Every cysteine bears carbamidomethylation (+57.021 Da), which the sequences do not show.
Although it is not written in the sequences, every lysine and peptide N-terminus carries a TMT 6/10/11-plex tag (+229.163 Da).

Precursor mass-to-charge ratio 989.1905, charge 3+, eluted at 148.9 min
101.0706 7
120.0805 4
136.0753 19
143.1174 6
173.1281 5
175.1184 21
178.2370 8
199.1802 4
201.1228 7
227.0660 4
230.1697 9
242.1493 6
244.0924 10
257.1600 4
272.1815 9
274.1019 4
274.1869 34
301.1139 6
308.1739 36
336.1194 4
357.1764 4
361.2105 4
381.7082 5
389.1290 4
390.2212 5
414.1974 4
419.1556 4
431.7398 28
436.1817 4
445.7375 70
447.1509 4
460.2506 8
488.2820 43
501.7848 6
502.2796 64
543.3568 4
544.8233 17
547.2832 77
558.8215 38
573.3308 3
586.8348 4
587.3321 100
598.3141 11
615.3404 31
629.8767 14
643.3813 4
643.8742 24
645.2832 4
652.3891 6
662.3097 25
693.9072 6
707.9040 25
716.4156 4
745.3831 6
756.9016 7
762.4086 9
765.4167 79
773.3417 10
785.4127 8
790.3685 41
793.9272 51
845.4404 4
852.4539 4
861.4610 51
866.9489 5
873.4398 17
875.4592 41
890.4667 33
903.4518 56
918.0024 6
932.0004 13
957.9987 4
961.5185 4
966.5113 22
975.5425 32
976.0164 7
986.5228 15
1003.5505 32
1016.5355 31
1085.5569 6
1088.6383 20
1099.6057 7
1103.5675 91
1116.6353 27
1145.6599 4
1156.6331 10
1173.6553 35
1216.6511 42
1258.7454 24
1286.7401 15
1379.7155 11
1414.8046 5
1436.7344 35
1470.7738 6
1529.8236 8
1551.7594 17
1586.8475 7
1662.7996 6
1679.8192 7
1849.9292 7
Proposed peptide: RNDFQLIGIQDGYLSLLQDSGEVR
Estimated confidence: confident, 99%
PTMs: only the fixed ones; Calculated mass: 2964.5508 Da; Error: -0.4 ppm; Intensity explained: 83%; Bond coverage: 20 of 23; From protein: Eukaryotic translation initiation factor 5A (EIF5A, A0ABI7XWN2); Taxon: Felis catus; Order not fixed by the main ion series: R1-D3, G21-E22
Peak labels: y1 at 175.1184 | y2 at 274.1869 | y4 at 460.2506 | y5 at 547.2832 | y6 at 662.3097 | y7 at 790.3685 | y8 at 903.4518 | y9 at 1016.5355 | y10 at 1103.5675 | y11 at 1216.6511 | y12 at 1379.7155 | y13 at 1436.7344 | y14 at 1551.7594 | y15 at 1679.8192 | y17 at 1849.9292 | b3 at 615.3404 | b3^2 at 308.1739 | b4 at 762.4086 | b4^2 at 381.7082 | b5 at 890.4667 | b5^2 at 445.7375 | b6 at 1003.5505 | b6^2 at 502.2796 | b7 at 1116.6353 | b7^2 at 558.8215 | b8 at 1173.6553 | b8^2 at 587.3321 | b9 at 1286.7401 | b9^2 at 643.8742 | b10 at 1414.8046 | b10^2 at 707.9040 | b11 at 1529.8236 | b11^2 at 765.4167 | b12 at 1586.8475 | b12^2 at 793.9272 | b13^2 at 875.4592 | b14^2 at 932.0004 | y2-17 at 257.1600 | y6-17 at 645.2832 | y7-17 at 773.3417 | y10-18 at 1085.5569 | y15-17 at 1662.7996 | b2-17^2 at 242.1493 | b3-17 at 598.3141 | b4-17 at 745.3831 | b5-17 at 873.4398 | b6-17 at 986.5228 | b7-17 at 1099.6057 | b8-17 at 1156.6331 | b11-17^2 at 756.9016 | b12-17^2 at 785.4127 | b13-17^2 at 866.9489 | b15-18^2 at 966.5113 | a7 at 1088.6383 | a8 at 1145.6599 | a9 at 1258.7454 | internal LS-28 at 173.1281 | internal LS at 201.1228 | internal QD at 244.0924 | internal SGE at 274.1019 | internal QDG at 301.1139 | internal DGY at 336.1194 | internal IQD at 357.1764 | internal DSGE at 389.1290 | internal GIQD at 414.1974 | Imm-Q at 101.0706 | Imm-F at 120.0805 | Imm-Y at 136.0753 | tag ion at 230.1697

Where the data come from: The sample was obtained from Felis catus. The sample: material: kidney medulla. The protein sample was treated with trypsin for digestion. Recorded on Orbitrap Fusion Lumos.